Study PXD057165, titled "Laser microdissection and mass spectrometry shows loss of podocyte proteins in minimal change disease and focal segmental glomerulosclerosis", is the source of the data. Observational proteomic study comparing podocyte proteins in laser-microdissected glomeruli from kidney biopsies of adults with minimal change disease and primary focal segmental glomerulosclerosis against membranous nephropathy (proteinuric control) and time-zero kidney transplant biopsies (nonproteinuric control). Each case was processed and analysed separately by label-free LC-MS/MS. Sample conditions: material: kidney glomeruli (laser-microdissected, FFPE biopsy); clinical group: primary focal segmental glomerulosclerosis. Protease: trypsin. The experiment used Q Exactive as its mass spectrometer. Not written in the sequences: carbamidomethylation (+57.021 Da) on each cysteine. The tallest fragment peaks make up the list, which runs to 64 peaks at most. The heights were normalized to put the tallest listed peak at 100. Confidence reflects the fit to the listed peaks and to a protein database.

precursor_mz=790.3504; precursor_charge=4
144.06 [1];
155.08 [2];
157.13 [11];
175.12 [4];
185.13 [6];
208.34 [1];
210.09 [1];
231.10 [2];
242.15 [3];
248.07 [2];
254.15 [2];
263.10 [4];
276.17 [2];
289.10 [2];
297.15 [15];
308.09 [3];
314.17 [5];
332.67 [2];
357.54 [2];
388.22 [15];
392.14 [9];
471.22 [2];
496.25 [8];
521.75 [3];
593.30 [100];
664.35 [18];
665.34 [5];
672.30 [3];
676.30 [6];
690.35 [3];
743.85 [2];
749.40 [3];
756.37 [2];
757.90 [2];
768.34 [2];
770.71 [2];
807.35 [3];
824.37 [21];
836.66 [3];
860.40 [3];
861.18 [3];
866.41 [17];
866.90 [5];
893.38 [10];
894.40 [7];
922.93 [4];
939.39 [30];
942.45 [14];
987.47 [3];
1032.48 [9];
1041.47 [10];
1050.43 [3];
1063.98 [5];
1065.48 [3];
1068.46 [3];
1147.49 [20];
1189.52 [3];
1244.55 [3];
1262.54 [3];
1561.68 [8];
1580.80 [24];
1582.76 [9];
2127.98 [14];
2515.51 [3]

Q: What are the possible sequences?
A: ALEVEECRCPPGYIGLSCQDCAPGYTR
Estimated confidence: 0.99

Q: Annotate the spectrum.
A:
ion	m/z
y5	593.30
y8	939.39
y7	824.37
b9	1147.49
y6	664.35
b15²⁺	866.41
y5²⁺	297.15
a2	157.13
y4	496.25
b13	1561.68
b2	185.13
b3	314.17
b16²⁺	922.93
y1	175.12
y7-NH3	807.35
b10	1244.55
b8	987.47
y9-NH3	1050.43
internal PG	155.08
y6²⁺	332.67
internal CQ	289.10
internal SC	248.07
y2	276.17